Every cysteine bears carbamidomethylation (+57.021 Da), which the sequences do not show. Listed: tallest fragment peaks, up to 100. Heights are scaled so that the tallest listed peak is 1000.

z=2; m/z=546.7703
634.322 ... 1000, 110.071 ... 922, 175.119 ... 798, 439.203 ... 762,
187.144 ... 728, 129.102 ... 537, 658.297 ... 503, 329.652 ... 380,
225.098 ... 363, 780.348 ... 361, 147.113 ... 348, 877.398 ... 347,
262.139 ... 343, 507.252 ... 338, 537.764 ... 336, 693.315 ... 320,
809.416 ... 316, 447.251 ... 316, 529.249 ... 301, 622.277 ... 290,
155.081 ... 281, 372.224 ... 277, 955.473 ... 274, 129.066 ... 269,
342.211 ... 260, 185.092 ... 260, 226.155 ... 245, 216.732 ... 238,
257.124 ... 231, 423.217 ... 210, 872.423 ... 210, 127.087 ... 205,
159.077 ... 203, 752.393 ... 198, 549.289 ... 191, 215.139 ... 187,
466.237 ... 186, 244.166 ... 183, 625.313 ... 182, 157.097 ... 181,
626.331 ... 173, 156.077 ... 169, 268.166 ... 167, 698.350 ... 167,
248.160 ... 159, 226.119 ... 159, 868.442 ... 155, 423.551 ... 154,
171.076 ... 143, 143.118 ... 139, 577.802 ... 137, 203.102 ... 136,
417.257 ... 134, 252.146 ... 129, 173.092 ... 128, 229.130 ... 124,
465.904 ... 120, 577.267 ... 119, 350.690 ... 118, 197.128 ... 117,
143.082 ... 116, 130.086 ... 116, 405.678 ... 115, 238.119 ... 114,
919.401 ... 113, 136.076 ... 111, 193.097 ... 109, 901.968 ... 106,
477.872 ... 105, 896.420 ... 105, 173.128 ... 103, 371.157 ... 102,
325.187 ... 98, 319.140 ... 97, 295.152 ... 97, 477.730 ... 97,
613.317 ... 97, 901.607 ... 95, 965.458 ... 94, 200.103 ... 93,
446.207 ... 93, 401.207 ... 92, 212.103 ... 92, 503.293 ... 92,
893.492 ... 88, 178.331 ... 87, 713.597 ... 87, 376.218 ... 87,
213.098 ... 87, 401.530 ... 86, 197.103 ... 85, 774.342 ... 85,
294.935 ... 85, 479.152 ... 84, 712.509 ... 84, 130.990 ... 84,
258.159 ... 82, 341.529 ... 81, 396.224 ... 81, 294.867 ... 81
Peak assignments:
147.113,y1 +K
248.160,y2 +T
376.218,y4 +GA
868.442,y8
955.473,y9 +S
225.098,b2 +HS
774.342,b7
129.102,y1-H2O
130.086,y1-NH3
197.103,a2
537.764,prec-H2O 2+
110.071,imm H
136.076,imm Y
Top hit: HSSYLEGATK - 0.85
PTMs: none; Chemical formula: C47H73N13O17; Monoisotopic mass: 1091.5247 Da; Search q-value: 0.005; Source protein: Fatty acid synthase complex subunit beta (A0A0F7SU12); Location: 462-471; Organism: Phaffia rhodozyma; Specificity: one end was not made by the enzyme; Order not fixed by the main ion series: S3-E6

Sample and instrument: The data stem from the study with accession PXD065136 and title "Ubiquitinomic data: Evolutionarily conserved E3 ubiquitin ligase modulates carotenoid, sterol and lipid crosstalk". The sample was taken from Phaffia rhodozyma. Experimental condition: strain: CBS 6938; material: cells; time: 12 h culture; extract: K-ε-GG ubiquitin remnant peptide enrichment. Proteolysis: trypsin. Acquired on Q Exactive HF-X with HCD.